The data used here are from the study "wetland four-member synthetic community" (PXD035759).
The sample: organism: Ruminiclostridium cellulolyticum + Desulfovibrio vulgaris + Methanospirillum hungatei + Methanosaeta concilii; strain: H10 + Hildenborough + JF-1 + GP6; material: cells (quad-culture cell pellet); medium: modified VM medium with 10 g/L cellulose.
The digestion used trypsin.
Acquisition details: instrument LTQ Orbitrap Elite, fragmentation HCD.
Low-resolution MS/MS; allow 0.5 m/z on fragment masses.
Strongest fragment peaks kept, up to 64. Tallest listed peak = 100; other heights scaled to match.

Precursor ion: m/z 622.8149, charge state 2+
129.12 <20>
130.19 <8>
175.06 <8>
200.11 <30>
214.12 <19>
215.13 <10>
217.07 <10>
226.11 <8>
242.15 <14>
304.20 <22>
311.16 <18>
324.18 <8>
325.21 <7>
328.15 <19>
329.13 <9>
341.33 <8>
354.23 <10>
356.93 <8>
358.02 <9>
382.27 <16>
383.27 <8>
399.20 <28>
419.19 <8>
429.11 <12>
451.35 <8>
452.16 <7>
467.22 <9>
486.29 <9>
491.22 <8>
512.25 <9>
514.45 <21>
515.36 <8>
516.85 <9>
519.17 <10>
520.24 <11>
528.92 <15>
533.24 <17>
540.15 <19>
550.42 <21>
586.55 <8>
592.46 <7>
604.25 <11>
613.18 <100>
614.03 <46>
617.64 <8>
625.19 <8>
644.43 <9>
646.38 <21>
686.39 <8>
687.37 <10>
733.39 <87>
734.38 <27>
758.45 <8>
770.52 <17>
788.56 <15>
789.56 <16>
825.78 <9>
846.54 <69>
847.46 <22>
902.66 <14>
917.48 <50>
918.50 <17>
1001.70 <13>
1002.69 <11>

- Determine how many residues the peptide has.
  Residue count: 12.

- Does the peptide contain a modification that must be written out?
  No modifications to list.

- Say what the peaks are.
  y1 at 175.06, y2 at 304.20, y3 at 419.19, y4 at 533.24, y5 at 646.38, y6 at 733.39, y7 at 846.54, y8 at 917.48, b2 at 129.12, b3 at 200.11, b4 at 328.15, b5 at 399.20, b6 at 512.25, b4-NH3 at 311.16, b5-NH3 at 382.27, y6 13C at 734.38, y7 13C at 847.46, y8 13C at 918.50

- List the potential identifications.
  AGAQAISINDER
Conf.: very strong, 99%

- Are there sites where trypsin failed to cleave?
  Zero missed sites.

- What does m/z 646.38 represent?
  The ion at m/z 646.38 is y5, corresponding to the last 5 residues (INDER), charge 1+.